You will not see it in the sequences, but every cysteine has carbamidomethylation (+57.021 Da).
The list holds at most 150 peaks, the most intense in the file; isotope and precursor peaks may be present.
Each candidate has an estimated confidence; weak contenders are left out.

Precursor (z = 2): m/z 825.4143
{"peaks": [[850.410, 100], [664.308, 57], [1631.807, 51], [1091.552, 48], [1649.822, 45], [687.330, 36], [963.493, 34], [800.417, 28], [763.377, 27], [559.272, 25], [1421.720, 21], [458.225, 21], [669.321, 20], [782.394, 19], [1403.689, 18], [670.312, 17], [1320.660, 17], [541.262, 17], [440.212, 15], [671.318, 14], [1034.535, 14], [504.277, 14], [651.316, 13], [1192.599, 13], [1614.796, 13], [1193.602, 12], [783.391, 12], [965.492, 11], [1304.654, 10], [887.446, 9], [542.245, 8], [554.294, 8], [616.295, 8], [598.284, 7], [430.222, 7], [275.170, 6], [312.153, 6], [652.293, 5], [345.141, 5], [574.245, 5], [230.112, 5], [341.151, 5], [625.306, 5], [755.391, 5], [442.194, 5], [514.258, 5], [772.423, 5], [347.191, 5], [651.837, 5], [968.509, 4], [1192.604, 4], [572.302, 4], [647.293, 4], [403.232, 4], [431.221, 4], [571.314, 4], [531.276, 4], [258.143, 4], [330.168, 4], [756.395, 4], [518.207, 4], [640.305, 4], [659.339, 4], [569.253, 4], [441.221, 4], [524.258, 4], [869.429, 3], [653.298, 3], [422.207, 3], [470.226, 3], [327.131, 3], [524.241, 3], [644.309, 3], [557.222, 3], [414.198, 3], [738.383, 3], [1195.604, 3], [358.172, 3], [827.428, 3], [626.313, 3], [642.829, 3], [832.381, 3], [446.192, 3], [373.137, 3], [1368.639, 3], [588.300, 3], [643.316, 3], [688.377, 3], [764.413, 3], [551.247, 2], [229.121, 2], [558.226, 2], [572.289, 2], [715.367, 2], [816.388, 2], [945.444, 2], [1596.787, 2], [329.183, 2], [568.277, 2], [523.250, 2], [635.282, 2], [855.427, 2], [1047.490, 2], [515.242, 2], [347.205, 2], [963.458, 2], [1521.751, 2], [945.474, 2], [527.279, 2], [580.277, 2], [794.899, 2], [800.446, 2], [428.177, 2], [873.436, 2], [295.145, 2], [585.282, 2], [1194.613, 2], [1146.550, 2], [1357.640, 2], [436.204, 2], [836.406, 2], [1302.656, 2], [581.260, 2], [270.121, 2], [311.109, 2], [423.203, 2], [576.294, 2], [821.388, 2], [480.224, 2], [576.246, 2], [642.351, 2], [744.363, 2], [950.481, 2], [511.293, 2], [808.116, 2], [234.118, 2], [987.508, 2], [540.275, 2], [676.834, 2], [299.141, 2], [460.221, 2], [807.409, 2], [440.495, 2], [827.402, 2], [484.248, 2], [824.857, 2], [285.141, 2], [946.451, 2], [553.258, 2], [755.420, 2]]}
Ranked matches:
  LDTQTGAISVCTQQK, probability 99%
Formula: C67H116N20O26S; Monoisotopic mass: 1648.8090 Da; Explained intensity: 65%; Bond coverage: 12 of 14; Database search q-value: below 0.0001; From protein: Uncharacterized protein (BruAb1_0339, Q57F45); Precursor neutral mass: 1648.814 Da
Explained peaks:
b2 229.12
TQ internal 230.11
y2-NH3 258.14
y2 275.17
b3-H2O 312.15
DTQ-H2O internal 327.13
GAIS internal 329.18
b3 330.17
DTQ internal 345.14
TQQ internal 358.17
y3 403.23
b4-H2O 440.21
DTQT internal 446.19
b4 458.23
ISVC internal 460.22
y4 504.28
a5 531.28
b5-H2O 541.26
b5-NH3 542.25
b5 559.27
a6 588.30
b6-H2O 598.28
b6 616.30
a7 659.34
y5 664.31
b7-H2O 669.32
b7-NH3 670.31
b7-NH3 M+1 671.32
b7 687.33
y6 763.38
a8 772.42
b8 800.42
y7 850.41
b9-H2O 869.43
b9 887.45
y8-H2O 945.47
y8 963.49
b10-H2O 968.51
y9 1034.54
y10 1091.55
b11 1146.55
y11 1192.60
y11 M+1 1193.60
y11 M+2 1194.61
y12-H2O 1302.66
y12 1320.66
b13-H2O 1357.64
y13-H2O 1403.69
y13 1421.72
p 1649.82

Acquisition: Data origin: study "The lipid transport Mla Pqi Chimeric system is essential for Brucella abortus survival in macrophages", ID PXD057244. Organism: Brucella abortus. Proteins were cut into peptides with trypsin. The measurements were made on timsTOF Pro.